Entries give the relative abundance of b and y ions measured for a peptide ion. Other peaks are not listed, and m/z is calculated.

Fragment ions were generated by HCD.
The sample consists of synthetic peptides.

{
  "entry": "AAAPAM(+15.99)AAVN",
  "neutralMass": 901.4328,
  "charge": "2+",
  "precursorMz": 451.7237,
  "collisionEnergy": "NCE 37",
  "mz": [133.061, 143.081, 529.244, 600.281, 232.129, 382.208, 214.119, 311.171, 671.318],
  "intensity": [999, 338, 236, 139, 99, 90, 70, 60, 26],
  "annotation": ["y1", "b2", "b6", "b7", "y2", "b5", "b3", "b4", "b8"]
}

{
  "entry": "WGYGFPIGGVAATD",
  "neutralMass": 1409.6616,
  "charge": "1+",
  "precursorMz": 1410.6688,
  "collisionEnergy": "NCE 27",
  "mz": [800.415, 821.398, 1034.509, 1105.547, 611.261, 947.483, 1176.584, 590.278, 708.314, 878.420, 1277.631],
  "intensity": [999, 221, 175, 130, 122, 106, 93, 83, 70, 60, 59],
  "annotation": ["y9", "b7", "b10", "b11", "b5", "y10", "b12", "y7", "b6", "b8", "b13"]
}

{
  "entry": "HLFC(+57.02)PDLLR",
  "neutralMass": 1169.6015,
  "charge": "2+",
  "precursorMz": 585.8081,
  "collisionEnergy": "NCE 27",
  "mz": [920.466, 251.150, 1033.550, 773.397, 613.367, 401.287, 398.219, 558.249, 175.119, 770.329, 387.202, 996.497, 517.279, 883.413, 288.203, 516.314, 460.737, 442.210, 385.668],
  "intensity": [999, 885, 245, 215, 164, 148, 94, 64, 64, 56, 22, 19, 17, 16, 11, 7, 5, 5, 4],
  "annotation": ["y7", "b2", "y8", "y6", "y5", "y3", "b3", "b4", "y1", "b6", "y6 2+", "b8", "y8 2+", "b7", "y2", "y4", "y7 2+", "b7 2+", "b6 2+"]
}

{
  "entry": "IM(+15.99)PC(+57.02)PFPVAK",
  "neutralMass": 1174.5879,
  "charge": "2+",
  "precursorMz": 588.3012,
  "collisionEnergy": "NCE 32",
  "mz": [915.476, 658.392, 414.271, 261.127, 458.241, 818.423, 218.150, 147.113, 531.759, 409.715, 561.340],
  "intensity": [999, 486, 287, 251, 236, 77, 56, 45, 40, 39, 30],
  "annotation": ["y8", "y6", "y4", "b2", "y8 2+", "y7", "y2", "y1", "y9 2+", "y7 2+", "y5"]
}

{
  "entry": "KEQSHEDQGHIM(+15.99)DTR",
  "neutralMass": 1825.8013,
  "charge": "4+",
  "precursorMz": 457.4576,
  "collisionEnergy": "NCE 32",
  "mz": [276.167, 538.229, 544.743, 487.230, 566.909, 391.194, 651.313, 609.264, 305.651, 423.200, 427.686, 610.294, 588.755, 394.690, 517.888, 175.119, 326.160, 520.226, 721.310, 845.393, 473.235, 370.172, 481.209, 452.198, 392.839],
  "intensity": [999, 194, 155, 131, 114, 110, 108, 90, 83, 79, 75, 73, 71, 66, 66, 61, 51, 51, 27, 26, 24, 20, 19, 19, 19],
  "annotation": ["y2", "y4", "y9 2+", "y8 2+", "y14 3+", "y3", "y5", "y10 2+", "b5 2+", "y7 2+", "b7 2+", "b5", "b10 2+", "y6 2+", "b13 3+", "y1", "y5 2+", "b9 2+", "y12 2+", "y7", "b4", "b6 2+", "y12 3+", "y11 3+", "b10 3+"]
}

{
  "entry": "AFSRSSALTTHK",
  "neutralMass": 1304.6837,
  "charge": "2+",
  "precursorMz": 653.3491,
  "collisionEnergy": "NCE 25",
  "mz": [1022.527, 580.296, 284.172, 1159.585, 921.479, 147.113, 385.219, 820.431, 486.267, 707.347, 544.296, 617.831],
  "intensity": [999, 880, 460, 321, 250, 237, 225, 178, 176, 120, 95, 92],
  "annotation": ["b10", "b11 2+", "y2", "b11", "b9", "y1", "y3", "b8", "y4", "b7", "y10 2+", "y11 2+"]
}

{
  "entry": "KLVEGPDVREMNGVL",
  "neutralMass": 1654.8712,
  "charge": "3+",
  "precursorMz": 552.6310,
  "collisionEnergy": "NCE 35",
  "mz": [132.102, 713.361, 627.829, 684.851, 341.255, 739.398, 762.896, 242.186, 562.309, 527.319, 470.297, 231.170],
  "intensity": [999, 849, 164, 144, 122, 111, 109, 89, 78, 68, 49, 37],
  "annotation": ["y1", "b13 2+", "b11 2+", "b12 2+", "b3", "b7", "b14 2+", "b2", "b10 2+", "b5", "b4", "y2"]
}

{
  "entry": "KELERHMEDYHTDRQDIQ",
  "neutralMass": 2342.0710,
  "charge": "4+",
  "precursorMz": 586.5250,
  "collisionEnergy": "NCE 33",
  "mz": [147.076, 695.313, 584.774, 695.985, 738.999, 875.422, 733.008, 588.276, 666.306, 506.744, 260.160, 774.374, 562.251, 659.347, 658.290, 490.226, 793.432, 1042.466, 1043.474, 527.261, 462.740, 734.836, 258.145, 1012.481, 1168.542, 397.219, 500.271, 328.690],
  "intensity": [999, 339, 307, 299, 140, 126, 116, 112, 87, 83, 61, 59, 41, 36, 35, 34, 31, 30, 28, 28, 24, 19, 15, 15, 15, 14, 9, 7],
  "annotation": ["y1", "b16 3+", "b9 2+", "y16 3+", "y17 3+", "y7", "b17 3+", "y9 2+", "b10 2+", "y8 2+", "y2", "y6", "b13 3+", "y5", "y15 3+", "b11 3+", "b6", "b16 2+", "y16 2+", "b8 2+", "b7 2+", "b11 2+", "b2", "y8", "b9", "b6 2+", "b4", "b5 2+"]
}